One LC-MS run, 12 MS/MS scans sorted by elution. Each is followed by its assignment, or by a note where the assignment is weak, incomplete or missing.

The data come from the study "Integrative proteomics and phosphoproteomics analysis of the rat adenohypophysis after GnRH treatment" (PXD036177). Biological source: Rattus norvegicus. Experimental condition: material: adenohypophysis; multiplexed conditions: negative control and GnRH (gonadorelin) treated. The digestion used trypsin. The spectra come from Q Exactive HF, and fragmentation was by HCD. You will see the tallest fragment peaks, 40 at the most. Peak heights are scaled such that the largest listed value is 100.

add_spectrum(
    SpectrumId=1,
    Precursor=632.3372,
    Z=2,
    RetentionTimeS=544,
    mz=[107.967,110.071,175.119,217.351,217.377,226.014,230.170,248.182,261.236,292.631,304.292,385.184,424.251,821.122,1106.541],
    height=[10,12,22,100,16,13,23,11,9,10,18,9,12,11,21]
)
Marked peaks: -
ID: no peptide assigned

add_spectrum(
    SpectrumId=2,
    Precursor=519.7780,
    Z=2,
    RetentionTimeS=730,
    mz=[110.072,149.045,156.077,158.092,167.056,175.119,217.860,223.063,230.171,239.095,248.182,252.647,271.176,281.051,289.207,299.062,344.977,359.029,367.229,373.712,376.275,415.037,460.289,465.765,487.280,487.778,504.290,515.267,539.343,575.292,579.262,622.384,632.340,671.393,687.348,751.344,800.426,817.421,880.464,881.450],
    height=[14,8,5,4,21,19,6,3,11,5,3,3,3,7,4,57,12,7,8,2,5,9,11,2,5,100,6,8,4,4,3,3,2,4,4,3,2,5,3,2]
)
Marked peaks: 175.119 (y1 +R), 460.289 (y4 +ATL), 579.262 (b3 +[TMT6plex]-SM[Oxidation]D), 751.344 (b5 +AT), 158.092 (y1-17), 271.176 (y2-17), 515.267 (b3-64), 687.348 (b5-64), 289.207 (a1), 487.778 (precursor-64^2), 230.171 (cleaved tag)
ID: [TMT6plex]-SM[Oxidation]DATLR [possible]

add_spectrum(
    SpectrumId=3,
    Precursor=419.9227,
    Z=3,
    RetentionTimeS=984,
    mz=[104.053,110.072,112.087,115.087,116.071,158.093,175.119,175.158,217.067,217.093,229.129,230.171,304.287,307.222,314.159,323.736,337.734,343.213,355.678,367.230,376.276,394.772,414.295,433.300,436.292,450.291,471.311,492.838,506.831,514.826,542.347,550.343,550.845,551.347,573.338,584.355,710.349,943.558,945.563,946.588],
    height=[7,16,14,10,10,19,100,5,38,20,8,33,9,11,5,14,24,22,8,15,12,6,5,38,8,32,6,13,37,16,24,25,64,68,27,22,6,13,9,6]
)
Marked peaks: -
ID: no confident match

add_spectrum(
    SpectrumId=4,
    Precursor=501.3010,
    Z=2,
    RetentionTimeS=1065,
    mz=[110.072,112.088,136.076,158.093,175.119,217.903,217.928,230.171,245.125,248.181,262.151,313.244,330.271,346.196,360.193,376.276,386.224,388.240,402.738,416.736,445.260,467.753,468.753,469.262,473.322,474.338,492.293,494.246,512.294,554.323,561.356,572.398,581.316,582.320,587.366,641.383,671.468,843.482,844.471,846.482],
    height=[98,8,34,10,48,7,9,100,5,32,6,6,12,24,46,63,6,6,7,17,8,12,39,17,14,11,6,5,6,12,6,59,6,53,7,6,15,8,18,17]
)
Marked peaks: 175.119 (y1 +R), 262.151 (y2 +S), 641.383 (b4), 158.093 (y1-17), 245.125 (y2-17), 554.323 (y5-17), 492.293 (precursor-18^2), 112.088 (imm R-17), 230.171 (cleaved tag)
ID: [TMT6plex]-NSPLVSR [unlikely] or [TMT6plex]-PISNVSR [unlikely]
More than one peptide fits the precursor and some of the fragments.
Another precursor seems to contribute: [TMT6plex]-SAGHHLVPVK[TMT6plex]/3 at m/z 501.65, with 376.276 (y1), 388.240 (b2), 445.260 (b3), 572.398 (y3), 582.320 (b4), 671.468 (y4)

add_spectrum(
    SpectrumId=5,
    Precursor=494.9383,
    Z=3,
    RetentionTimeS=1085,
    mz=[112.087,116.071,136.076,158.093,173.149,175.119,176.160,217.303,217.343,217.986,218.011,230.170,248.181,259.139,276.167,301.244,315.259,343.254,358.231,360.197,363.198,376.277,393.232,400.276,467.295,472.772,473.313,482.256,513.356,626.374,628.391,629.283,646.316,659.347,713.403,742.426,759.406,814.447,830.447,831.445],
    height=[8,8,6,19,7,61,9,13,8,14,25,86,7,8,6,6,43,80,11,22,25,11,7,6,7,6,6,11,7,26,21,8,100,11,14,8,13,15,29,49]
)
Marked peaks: -
ID: no confident match
A peptide near this m/z would explain some peaks: [TMT6plex]-LPGESTR/2 at m/z 494.79, with 175.119 (y1), 276.167 (y2), 363.198 (y3), 626.374 (b4), 646.316 (y6), 713.403 (b5), 814.447 (b6)

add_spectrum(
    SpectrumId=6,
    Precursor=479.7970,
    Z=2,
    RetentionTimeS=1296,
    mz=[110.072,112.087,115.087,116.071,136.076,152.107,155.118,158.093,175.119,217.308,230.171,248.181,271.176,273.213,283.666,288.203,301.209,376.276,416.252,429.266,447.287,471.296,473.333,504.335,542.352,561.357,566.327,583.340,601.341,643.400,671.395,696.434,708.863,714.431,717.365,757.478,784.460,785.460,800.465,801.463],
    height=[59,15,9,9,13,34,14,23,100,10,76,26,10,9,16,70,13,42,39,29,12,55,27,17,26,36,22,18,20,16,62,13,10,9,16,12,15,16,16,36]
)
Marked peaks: 175.119 (y1 +R), 288.203 (y2 +L), 301.209 (b1 +[TMT6plex]-A), 542.352 (b4 +AVA), 671.395 (b5 +E), 158.093 (y1-17), 271.176 (y2-17), 273.213 (a1), 643.400 (a5), 112.087 (imm R-17), 230.171 (cleaved tag)
ID: [TMT6plex]-AAVAELR [possible]

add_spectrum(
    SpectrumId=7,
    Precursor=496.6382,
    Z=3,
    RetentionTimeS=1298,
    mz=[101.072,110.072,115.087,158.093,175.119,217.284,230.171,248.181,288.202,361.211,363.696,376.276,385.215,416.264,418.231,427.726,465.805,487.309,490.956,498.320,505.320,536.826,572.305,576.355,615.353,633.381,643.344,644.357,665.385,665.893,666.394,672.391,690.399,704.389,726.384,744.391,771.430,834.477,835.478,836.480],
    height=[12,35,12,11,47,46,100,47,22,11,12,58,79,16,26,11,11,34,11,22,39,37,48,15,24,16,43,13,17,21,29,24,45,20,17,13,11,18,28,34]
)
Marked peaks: -
ID: no confident match

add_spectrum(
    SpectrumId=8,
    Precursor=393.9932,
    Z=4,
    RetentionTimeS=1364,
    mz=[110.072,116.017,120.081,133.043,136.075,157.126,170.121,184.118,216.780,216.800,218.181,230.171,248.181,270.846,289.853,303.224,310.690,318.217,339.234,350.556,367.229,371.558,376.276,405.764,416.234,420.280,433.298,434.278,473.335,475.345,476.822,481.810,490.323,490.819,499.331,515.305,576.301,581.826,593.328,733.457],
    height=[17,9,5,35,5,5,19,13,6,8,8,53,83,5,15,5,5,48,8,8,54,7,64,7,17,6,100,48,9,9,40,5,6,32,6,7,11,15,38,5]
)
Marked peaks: -
ID: unknown

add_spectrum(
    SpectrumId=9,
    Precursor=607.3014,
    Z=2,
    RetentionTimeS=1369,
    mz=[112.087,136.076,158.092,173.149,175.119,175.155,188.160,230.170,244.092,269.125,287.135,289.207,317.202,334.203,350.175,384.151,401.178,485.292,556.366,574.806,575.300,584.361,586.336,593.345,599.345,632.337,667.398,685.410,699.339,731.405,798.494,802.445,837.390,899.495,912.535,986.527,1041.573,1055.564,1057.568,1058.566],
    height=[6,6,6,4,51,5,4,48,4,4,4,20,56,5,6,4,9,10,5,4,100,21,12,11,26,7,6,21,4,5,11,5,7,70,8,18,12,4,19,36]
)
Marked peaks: 175.119 (y1 +R), 837.390 (y6), 158.092 (y1-17), 575.300 (a3), 112.087 (imm R-17), 136.076 (imm Y), 230.170 (cleaved tag)
ID: [TMT6plex]-M[Oxidation]PEC[Carbamidomethyl]YIR [unlikely]

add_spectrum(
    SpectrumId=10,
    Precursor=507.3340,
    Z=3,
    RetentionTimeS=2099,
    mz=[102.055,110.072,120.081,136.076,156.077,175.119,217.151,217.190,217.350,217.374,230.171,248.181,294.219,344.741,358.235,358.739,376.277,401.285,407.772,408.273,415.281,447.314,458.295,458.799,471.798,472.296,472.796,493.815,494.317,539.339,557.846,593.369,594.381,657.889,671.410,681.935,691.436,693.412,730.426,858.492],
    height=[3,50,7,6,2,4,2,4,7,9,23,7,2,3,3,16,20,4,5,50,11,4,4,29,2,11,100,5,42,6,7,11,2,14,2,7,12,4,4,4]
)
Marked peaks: 376.277 (y1 +K[TMT6plex]), 447.314 (y2 +A), 594.381 (y3 +F), 691.436 (y4 +P), 294.219 (b1^2 +[TMT6plex]-K[TMT6plex]), 358.739 (b2^2 +E), 415.281 (b3^2 +I), 102.055 (imm E), 120.081 (imm F), 230.171 (cleaved tag)
ID: [TMT6plex]-K[TMT6plex]EIPFAK[TMT6plex] [probable]
Explained intensity: 20%
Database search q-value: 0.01

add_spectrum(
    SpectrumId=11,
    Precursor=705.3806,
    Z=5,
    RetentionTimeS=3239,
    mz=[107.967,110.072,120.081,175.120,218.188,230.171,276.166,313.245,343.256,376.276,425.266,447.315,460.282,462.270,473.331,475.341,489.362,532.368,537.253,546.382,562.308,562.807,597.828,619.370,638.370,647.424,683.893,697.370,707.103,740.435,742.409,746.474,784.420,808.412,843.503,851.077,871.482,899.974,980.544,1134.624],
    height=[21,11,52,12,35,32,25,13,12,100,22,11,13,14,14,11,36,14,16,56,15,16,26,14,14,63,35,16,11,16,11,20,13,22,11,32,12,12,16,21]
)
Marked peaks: -
ID: no peptide assigned

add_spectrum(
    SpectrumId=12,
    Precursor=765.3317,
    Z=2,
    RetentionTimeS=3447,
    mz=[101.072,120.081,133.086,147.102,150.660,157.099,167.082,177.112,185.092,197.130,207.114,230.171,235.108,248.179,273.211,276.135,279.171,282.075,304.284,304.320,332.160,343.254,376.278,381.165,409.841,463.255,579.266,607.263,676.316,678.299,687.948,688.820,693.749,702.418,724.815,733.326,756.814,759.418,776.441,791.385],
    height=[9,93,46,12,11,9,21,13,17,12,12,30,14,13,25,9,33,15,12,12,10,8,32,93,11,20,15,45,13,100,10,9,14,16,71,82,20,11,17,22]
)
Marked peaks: -
ID: unknown